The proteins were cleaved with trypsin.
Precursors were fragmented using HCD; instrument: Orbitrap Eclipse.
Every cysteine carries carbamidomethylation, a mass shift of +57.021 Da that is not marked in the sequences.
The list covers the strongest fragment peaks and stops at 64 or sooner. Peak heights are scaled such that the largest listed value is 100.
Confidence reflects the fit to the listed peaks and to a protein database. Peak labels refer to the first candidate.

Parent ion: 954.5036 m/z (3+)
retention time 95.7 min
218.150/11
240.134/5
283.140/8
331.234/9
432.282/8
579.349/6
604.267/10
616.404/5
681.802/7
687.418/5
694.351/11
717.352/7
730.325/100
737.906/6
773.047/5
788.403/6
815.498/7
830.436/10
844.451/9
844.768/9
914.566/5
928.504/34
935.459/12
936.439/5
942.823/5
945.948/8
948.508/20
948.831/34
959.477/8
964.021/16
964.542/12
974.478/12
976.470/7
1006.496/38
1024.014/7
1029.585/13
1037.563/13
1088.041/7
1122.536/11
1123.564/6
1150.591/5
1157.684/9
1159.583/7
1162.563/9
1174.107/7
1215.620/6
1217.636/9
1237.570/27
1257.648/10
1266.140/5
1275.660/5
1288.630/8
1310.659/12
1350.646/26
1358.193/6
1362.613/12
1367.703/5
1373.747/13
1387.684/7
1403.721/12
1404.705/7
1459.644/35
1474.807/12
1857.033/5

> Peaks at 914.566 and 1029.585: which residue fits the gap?
A difference of 115.019 is observed; it matches aspartate (D), residue mass 115.027.

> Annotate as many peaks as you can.
y2 +AK = 218.150, y3 +L = 331.234, y4 +T = 432.282, y6 +AL = 616.404, y8 +QA = 815.498, y9 +V = 914.566, y10 +D = 1029.585, y11 +K = 1157.684, y11++ = 579.349, y13 +SE = 1373.747, y14 +T = 1474.807, y14++ = 737.906, y16++ +NV = 844.451, y18++ +PA = 928.504, y19++ +A = 964.021, y20++ +F = 1037.563, y22++ +CL = 1174.107, y23++ +S = 1217.636, y25++ +GE = 1310.659, b7 = 788.403, b8 +F = 935.459, b9 +A = 1006.496, b12 +PAN = 1288.630, b13 +V = 1387.684, b13++ = 694.351, b18++ = 974.478, b19++ +V = 1024.014, b20++ +Q = 1088.041, b21++ +A = 1123.564, b23++ +AL = 1215.620, b24++ +T = 1266.140, b26++ +LA = 1358.193, b24-NH3++ = 1257.648, parent-H2O+++ = 948.508, parent-NH3+++ = 948.831, int(APA) = 240.134, int(PAN) = 283.140

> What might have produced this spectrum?
KLGESCLFAPANVTSEKDVQAALTLAK
ID confidence: near certain

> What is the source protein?
3-hydroxyacyl-CoA dehydrogenase type-2 (Hsd17b10, G3H7U0), residues 53 to 79.

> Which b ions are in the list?
b7, b8, b9, b12, b13, b18, b19, b20, b21, b23, b24 and b26.